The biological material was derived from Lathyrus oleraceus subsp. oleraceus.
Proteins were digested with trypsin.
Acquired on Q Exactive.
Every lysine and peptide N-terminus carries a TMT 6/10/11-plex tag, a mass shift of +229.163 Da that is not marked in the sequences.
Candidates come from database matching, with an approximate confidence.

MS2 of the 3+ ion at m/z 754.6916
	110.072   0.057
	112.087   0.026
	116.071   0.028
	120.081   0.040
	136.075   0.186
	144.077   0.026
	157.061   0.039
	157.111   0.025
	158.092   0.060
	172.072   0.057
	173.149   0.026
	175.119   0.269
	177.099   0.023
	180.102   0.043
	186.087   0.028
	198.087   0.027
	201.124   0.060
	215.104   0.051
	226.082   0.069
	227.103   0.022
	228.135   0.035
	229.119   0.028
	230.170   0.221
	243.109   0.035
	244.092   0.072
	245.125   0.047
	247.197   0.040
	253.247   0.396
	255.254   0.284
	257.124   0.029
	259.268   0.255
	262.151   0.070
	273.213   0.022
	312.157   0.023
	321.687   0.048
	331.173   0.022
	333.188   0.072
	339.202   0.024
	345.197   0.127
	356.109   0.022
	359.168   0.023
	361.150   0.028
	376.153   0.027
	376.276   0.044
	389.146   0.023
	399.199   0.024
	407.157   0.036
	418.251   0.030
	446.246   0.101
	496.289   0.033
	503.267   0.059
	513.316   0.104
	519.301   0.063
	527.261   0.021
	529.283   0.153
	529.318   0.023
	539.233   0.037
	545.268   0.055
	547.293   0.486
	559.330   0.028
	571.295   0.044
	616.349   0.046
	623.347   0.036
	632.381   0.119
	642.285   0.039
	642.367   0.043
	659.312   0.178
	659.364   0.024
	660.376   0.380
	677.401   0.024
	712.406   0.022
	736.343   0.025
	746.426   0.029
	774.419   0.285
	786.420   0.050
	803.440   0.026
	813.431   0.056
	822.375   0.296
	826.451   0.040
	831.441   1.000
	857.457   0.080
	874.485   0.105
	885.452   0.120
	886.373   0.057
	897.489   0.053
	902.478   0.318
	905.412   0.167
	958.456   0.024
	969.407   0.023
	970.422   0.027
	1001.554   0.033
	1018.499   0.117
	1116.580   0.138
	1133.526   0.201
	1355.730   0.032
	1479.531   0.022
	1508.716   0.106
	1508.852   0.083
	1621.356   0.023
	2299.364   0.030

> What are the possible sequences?
DTTLNGAVDLM(ox)YNEM(ox)ASR
Confidence in the match: 0.99

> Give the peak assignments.
175.119 y(1), 262.151 y(2), 333.188 y(3), 886.373 y(7), 345.197 b(1), 446.246 b(2), 547.293 b(3), 660.376 b(4), 774.419 b(5), 831.441 b(6), 902.478 b(7), 1001.554 b(8), 1116.580 b(9), 158.092 y(1)-NH3, 245.125 y(2)-NH3, 545.268 y(5)-CH4SO, 659.312 y(6)-CH4SO, 822.375 y(7)-CH4SO, 969.407 y(8)-CH4SO, 529.283 b(3)-H2O, 642.367 b(4)-H2O, 813.431 b(6)-H2O, 885.452 b(7)-NH3, 418.251 a(2), 519.301 a(3), 632.381 a(4), 746.426 a(5), 874.485 a(7), 144.077 internal NG-CO, 172.072 internal NG, 201.124 internal DL-CO, 215.104 internal VD, 226.082 internal NE-H2O, 228.135 internal LN, 229.119 internal DL, 243.109 internal NGA, 244.092 internal NE, 376.153 internal DLM(ox), 389.146 internal YNE-H2O, 407.157 internal YNE, 112.087 immonium R-NH3, 136.075 immonium Y, 230.170 tag ion

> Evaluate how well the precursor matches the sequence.
Calculated m/z: 754.6908; error: +1.0 ppm.

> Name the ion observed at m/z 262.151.
m/z 262.151 corresponds to y(2), i.e. the last 2 residues (SR), charge 1+.

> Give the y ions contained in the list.
y1, y2, y3 and y7.

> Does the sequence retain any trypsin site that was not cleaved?
No, none.